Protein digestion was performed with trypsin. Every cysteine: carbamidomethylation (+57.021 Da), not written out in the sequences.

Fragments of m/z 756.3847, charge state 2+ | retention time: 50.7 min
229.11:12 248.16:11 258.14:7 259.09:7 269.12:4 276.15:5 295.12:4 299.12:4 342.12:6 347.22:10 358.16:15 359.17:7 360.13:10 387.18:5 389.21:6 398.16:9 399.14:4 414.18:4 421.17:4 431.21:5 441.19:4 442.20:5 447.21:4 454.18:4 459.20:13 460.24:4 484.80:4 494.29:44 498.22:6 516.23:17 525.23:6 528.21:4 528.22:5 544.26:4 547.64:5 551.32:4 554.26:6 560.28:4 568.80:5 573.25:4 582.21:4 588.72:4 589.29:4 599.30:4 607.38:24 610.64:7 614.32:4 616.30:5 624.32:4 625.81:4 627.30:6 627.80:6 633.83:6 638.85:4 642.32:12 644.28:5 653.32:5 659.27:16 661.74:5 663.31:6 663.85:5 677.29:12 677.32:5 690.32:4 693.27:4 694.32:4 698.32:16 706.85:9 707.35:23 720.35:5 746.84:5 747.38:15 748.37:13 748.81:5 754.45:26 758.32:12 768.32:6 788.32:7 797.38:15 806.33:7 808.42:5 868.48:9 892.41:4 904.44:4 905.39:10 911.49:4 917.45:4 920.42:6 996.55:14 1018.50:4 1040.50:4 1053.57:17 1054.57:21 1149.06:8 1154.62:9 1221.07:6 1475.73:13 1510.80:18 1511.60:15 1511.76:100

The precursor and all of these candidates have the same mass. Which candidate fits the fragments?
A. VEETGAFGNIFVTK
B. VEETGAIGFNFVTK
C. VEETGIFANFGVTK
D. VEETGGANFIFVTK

Candidate D. Counting the matched b and y ions gives 14 for A, 13 for B, 11 for C and 19 for D.

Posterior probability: 99%
Peak labels: 229.11 b2 | 248.16 y2 | 342.12 int EET-H2O | 347.22 y3 | 358.16 b3 | 360.13 int EET | 441.19 b4-H2O | 459.20 b4 | 494.29 y4 | 498.22 b5-H2O | 516.23 b5 | 568.80 y11-H2O 2+ | 573.25 b6 | 607.38 y5 | 633.83 y12-NH3 2+ | 642.32 y12 2+ | 644.28 b7 | 706.85 y13 2+ | 747.38 prec-H2O 2+ | 754.45 y6 | 758.32 b8 | 868.48 y7 | 905.39 b9 | 996.55 y9 | 1018.50 b10 | 1053.57 y10 | 1054.57 y10 isotope | 1154.62 y11 | 1511.76 prec